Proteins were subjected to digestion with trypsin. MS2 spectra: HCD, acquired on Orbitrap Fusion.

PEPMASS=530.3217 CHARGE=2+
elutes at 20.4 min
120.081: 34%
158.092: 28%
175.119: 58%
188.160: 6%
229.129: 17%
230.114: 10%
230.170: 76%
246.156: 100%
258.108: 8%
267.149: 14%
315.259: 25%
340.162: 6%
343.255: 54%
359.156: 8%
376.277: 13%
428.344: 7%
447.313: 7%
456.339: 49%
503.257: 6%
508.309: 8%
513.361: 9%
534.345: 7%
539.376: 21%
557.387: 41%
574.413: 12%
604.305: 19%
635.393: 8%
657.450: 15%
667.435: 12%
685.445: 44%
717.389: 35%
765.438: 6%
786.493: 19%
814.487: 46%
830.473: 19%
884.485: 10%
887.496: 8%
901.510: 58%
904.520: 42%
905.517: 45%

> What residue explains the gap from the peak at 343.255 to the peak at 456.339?
Observed 113.084, residue mass 113.084, matched to leucine or isoleucine (L/I).

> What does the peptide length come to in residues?
Number of residues: 7.

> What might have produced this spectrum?
(tmt)-LLTQEAR
Conf.: 0.99
Alternatives: none in contention

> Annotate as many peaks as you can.
175.119: y1 +R, 246.156: y2 +A, 503.257: y4 +QE, 604.305: y5 +T, 717.389: y6 +L, 343.255: b1 +(tmt)-L, 456.339: b2 +L, 557.387: b3 +T, 685.445: b4 +Q, 814.487: b5 +E, 158.092: y1-NH3, 229.129: y2-NH3, 539.376: b3-H2O, 667.435: b4-H2O, 315.259: a1, 428.344: a2, 657.450: a4, 786.493: a5, 230.114: internal TQ, 258.108: internal QE, 359.156: internal TQE, 230.170: cleaved tag

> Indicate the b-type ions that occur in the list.
b1, b2, b3, b4 and b5.

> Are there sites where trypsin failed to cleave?
No missed sites.

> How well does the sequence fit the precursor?
Calculation gives m/z 530.3216, hence an error of +0.1 ppm.